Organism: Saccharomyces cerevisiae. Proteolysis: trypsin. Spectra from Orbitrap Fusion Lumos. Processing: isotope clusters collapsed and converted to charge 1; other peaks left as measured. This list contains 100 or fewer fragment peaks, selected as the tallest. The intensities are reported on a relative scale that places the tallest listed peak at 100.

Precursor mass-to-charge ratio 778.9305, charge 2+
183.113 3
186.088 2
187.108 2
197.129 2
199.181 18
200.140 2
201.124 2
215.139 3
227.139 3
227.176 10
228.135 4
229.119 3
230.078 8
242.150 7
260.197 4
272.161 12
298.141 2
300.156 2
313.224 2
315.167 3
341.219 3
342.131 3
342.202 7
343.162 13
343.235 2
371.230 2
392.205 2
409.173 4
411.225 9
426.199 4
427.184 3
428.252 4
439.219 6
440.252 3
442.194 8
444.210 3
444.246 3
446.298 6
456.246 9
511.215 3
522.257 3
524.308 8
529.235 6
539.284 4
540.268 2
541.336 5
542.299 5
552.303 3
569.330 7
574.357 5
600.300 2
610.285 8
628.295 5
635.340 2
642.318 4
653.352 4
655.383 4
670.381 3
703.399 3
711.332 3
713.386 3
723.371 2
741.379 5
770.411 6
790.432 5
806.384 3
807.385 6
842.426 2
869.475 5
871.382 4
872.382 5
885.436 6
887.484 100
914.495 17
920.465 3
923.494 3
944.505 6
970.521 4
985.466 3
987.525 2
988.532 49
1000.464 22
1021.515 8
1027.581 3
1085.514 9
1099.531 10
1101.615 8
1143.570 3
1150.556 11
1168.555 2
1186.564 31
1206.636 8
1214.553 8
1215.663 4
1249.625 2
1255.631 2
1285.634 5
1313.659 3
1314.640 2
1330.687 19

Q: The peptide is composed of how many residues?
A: Residues: 14.

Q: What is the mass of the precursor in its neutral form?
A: Neutral mass: 1555.846 Da; formula: (m/z − 1.00728) × 2.

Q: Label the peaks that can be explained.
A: 260.20 is y2+ +LK, 446.30 is y4+ +SV, 574.36 is y5+ +Q, 703.40 is y6+ +E, 790.43 is y7+ +S, 887.48 is y8+ +P, 444.25 is y8++, 988.53 is y9+ +T, 1101.62 is y10+ +L, 1215.66 is y11+ +N, 1330.69 is y12+ +D, 227.18 is b2+ +LL, 342.20 is b3+ +D, 456.25 is b4+ +N, 569.33 is b5+ +L, 670.38 is b6+ +T, 869.48 is y8-H2O+, 970.52 is y9-H2O+, 1313.66 is y12-NH3+, 713.39 is y13-H2O++, 439.22 is b4-NH3+, 552.30 is b5-NH3+, 653.35 is b6-NH3+, 199.18 is a2+, 428.25 is a4+, 541.34 is a5+, 770.41 is prec-NH3++, 187.11 is int. SV, 197.13 is int. LT-H2O, 200.14 is int. NL-CO, 201.12 is int. LD-CO, 215.14 is int. LT, 228.14 is int. NL, 229.12 is int. LD, 230.08 is int. DN, 315.17 is int. QSV, 343.16 is int. LDN, 442.19 is int. PSEQ, 444.21 is int. DNLT, 628.30 is int. PSEQSV

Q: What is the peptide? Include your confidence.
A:
#1 LLDNLTPSEQSVLK, confident, 99%

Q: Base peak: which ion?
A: For m/z 887.484, the assignment is y8+: the last 8 residues (PSEQSVLK), charge 1+.

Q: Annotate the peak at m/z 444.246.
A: Assignment for m/z 444.246: y8++, i.e. the last 8 residues (PSEQSVLK), charge 2+.

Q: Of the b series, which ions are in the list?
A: b2, b3, b4, b5 and b6.

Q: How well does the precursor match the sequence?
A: Taking 778.9301 as the calculated m/z, the error equals +0.5 ppm.